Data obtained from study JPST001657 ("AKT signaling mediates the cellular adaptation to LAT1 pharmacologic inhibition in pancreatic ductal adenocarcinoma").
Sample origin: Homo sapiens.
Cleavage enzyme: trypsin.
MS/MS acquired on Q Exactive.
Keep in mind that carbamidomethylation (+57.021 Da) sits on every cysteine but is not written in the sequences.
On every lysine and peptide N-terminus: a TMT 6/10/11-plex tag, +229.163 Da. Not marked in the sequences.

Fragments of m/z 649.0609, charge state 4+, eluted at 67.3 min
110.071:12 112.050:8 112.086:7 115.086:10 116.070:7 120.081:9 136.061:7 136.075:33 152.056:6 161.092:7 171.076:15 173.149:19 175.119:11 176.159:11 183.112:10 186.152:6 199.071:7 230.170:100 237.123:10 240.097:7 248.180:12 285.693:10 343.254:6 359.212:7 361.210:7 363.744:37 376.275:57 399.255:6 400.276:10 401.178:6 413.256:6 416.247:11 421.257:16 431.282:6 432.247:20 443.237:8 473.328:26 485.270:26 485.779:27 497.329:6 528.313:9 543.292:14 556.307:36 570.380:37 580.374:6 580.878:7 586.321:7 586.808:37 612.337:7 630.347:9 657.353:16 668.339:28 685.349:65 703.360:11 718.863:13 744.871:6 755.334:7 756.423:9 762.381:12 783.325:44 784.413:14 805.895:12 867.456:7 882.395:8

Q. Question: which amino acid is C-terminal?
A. Lysine, symbol K.

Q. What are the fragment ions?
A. 376.275 -> y1; 473.328 -> y2; 570.380 -> y3; 285.693 -> y3++; 363.744 -> y4++; 421.257 -> y5++; 485.779 -> y6++; 543.292 -> y7++; 586.808 -> y8++; 668.339 -> y9++; 718.863 -> y10++; 762.381 -> y11++; 805.895 -> y12++; 416.247 -> b1; 783.325 -> b4; 882.395 -> b5; 485.270 -> b2-H3PO4; 556.307 -> b3-H3PO4; 685.349 -> b4-H3PO4; 784.413 -> b5-H3PO4; 755.334 -> a4; 401.178 -> internal EDR; 112.086 -> immonium R-NH3; 136.075 -> immonium Y; 230.170 -> cleaved tag

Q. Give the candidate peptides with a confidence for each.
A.
- WS(+79.97)AEVTSSTYSDEDRPPK - 0.99

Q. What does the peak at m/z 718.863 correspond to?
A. The signal at m/z 718.863 is annotated y10++: the last 10 residues (TYSDEDRPPK), charge 2+.

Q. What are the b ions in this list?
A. b1, b4 and b5.

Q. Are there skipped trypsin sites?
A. No missed sites.